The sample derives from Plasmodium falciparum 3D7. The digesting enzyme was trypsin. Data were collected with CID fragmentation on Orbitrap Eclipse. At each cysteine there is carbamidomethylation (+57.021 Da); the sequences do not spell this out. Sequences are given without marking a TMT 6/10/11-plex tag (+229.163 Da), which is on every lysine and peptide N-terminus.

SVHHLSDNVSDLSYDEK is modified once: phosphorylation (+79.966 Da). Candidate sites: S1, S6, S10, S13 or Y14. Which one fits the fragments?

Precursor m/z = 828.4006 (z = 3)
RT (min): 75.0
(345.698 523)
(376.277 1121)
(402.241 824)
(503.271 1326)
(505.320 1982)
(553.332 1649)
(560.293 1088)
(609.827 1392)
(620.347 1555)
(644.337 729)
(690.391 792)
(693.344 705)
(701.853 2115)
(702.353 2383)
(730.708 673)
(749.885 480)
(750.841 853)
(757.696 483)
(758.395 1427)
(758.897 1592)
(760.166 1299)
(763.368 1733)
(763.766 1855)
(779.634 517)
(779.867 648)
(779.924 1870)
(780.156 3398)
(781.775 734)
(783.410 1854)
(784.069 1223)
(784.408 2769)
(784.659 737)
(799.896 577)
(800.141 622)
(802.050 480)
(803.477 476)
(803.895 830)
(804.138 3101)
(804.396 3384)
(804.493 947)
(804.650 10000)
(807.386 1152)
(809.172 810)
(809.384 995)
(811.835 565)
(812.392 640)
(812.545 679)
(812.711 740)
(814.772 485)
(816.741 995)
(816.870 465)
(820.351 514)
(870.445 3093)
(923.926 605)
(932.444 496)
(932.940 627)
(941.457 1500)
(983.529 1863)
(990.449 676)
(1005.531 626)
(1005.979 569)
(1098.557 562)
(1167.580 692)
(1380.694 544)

Localized to S10: SVHHLSDNVS[Phospho]DLSYDEK. b12++ at 807.386, y5 at 870.445 and y6 at 983.529 can be matched with the modification on S10, but not with it on S13. The fragment evidence, b7++ at 503.271, b8++ at 560.293 and b9++ at 609.827, agrees with S10 but not with S6. Placement on S10 fits y4 at 783.410, y5 at 870.445 and y6 at 983.529; placement on Y14 does not.

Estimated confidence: confident
Fragment annotation:
m/z 345.698: b4++
m/z 376.277: y1
m/z 402.241: b5++
m/z 503.271: b7++
m/z 505.320: y2
m/z 553.332: b3
m/z 560.293: b8++
m/z 609.827: b9++
m/z 620.347: y3
m/z 644.337: b10-H3PO4++
m/z 690.391: b4
m/z 701.853: b11-H3PO4++
m/z 702.353: b11-H3PO4++ iso1
m/z 750.841: b11++
m/z 758.395: b12-H3PO4++
m/z 758.897: b12-H3PO4++ iso1
m/z 783.410: y4
m/z 803.477: b5
m/z 807.386: b12++
m/z 870.445: y5
m/z 923.926: b14-NH3++
m/z 983.529: y6
m/z 1005.531: b7
m/z 1098.557: y7
m/z 1167.580: y8-H3PO4
m/z 1380.694: y10-H3PO4